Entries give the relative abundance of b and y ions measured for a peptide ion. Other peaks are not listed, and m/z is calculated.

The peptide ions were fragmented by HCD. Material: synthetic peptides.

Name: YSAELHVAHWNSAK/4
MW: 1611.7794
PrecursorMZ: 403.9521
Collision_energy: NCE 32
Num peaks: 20
147.11 66 y(1)
218.15 19 y(2)
251.10 8 b(2)
305.18 41 y(3)
350.51 20 y(9)(3+)
371.69 27 y(6)(2+)
407.20 15 y(7)(2+)
419.22 50 y(4)
454.90 21 y(12)(3+)
456.74 21 y(8)(2+)
525.27 100 y(9)(2+)
564.27 18 b(5)
581.81 44 y(10)(2+)
605.30 73 y(5)
646.33 25 y(11)(2+)
681.85 15 y(12)(2+)
742.36 40 y(6)
813.40 95 y(7)
912.47 51 y(8)
1049.53 8 y(9)

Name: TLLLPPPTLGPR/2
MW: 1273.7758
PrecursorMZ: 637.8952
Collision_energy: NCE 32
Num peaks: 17
175.12 1 y(1)
215.14 40 b(2)
272.17 1 y(2)
320.69 1 y(6)(2+)
328.22 40 b(3)
329.19 1 y(3)
369.22 11 y(7)(2+)
417.75 32 y(8)(2+)
441.31 3 b(4)
474.29 1 y(9)(2+)
538.36 1 b(5)
543.32 1 y(5)
640.38 5 y(6)
737.43 10 y(7)
834.48 100 y(8)
947.57 9 y(9)
1060.65 4 y(10)

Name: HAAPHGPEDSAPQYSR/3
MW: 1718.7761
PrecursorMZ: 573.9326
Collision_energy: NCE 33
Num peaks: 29
175.12 16 y(1)
209.10 30 b(2)
257.63 21 b(5)(2+)
280.14 20 b(3)
286.14 33 b(6)(2+)
325.67 27 y(5)(2+)
361.19 5 y(6)(2+)
377.19 13 b(4)
399.19 12 b(8)(2+)
425.21 10 y(3)
456.70 33 b(9)(2+)
500.22 24 b(10)(2+)
514.25 33 b(5)
535.74 27 b(11)(2+)
571.27 15 b(6)
575.26 24 y(10)(2+)
603.77 8 y(11)(2+)
650.33 100 y(5)
672.30 19 y(12)(2+)
720.83 14 y(13)(2+)
721.36 25 y(6)
756.35 13 y(14)(2+)
791.87 24 y(15)(2+)
808.39 33 y(7)
923.42 31 y(8)
1052.46 15 y(9)
1070.46 6 b(11)
1149.52 17 y(10)
1206.54 23 y(11)

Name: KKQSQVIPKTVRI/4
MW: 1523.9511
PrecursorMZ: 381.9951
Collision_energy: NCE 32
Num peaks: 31
129.10 75 b(2)(2+)
132.10 1 y(1)
236.65 5 b(4)(2+)
244.66 7 y(4)(2+)
257.20 3 b(2)
288.20 15 y(2)
308.71 3 y(5)(2+)
309.21 1 y(8)(3+)
350.21 8 b(6)(2+)
357.24 58 y(6)(2+)
380.24 1 b(10)(3+)
385.26 3 b(3)
387.27 45 y(3)
406.75 3 b(7)(2+)
413.78 8 y(7)(2+)
423.59 1 y(11)(3+)
455.28 2 b(8)(2+)
463.31 2 y(8)(2+)
466.29 3 y(12)(3+)
472.29 2 b(4)
488.32 100 y(4)
519.33 3 b(9)(2+)
570.86 1 y(10)(2+)
616.41 17 y(5)
634.89 1 y(11)(2+)
697.44 2 b(12)(2+)
699.41 7 b(6)
713.47 34 y(6)
812.50 4 b(7)
826.55 2 y(7)
925.62 1 y(8)

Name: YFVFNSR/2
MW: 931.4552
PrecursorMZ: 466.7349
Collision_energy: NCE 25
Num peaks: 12
175.12 1 y(1)
262.13 1 y(4)(2+)
262.15 2 y(2)
311.14 49 b(2)
311.67 3 y(5)(2+)
376.19 9 y(3)
385.20 2 y(6)(2+)
410.21 5 b(3)
523.26 48 y(4)
557.28 1 b(4)
622.33 100 y(5)
769.40 17 y(6)

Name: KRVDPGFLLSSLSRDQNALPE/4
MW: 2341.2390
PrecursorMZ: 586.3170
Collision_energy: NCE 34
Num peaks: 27
148.06 5 y(1)
245.11 100 y(2)
250.15 1 b(4)(2+)
358.20 1 y(3)
400.72 5 b(7)(2+)
457.27 14 b(8)(2+)
499.30 12 b(4)
513.81 11 b(9)(2+)
557.32 4 b(10)(2+)
557.98 1 b(15)(3+)
600.66 2 b(16)(3+)
600.84 2 b(11)(2+)
638.68 3 b(17)(3+)
653.37 1 b(6)
657.38 2 b(12)(2+)
662.36 3 b(18)(3+)
700.90 1 b(13)(2+)
715.37 1 y(13)(2+)
778.95 1 b(14)(2+)
800.44 4 b(7)
836.46 2 b(15)(2+)
900.49 5 b(16)(2+)
913.53 4 b(8)
942.46 1 y(8)
957.51 6 b(17)(2+)
993.03 12 b(18)(2+)
1026.61 1 b(9)

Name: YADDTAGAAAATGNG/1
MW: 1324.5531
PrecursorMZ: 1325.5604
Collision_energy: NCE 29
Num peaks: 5
637.25 50 b(6)
689.32 41 y(9)
765.30 91 b(8)
836.34 100 b(9)
907.38 79 b(10)

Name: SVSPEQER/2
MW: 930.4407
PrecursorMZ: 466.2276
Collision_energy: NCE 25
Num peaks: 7
175.12 29 y(1)
187.11 42 b(2)
274.14 12 b(3)
329.66 47 y(5)(2+)
373.18 66 y(6)(2+)
658.32 61 y(5)
745.35 100 y(6)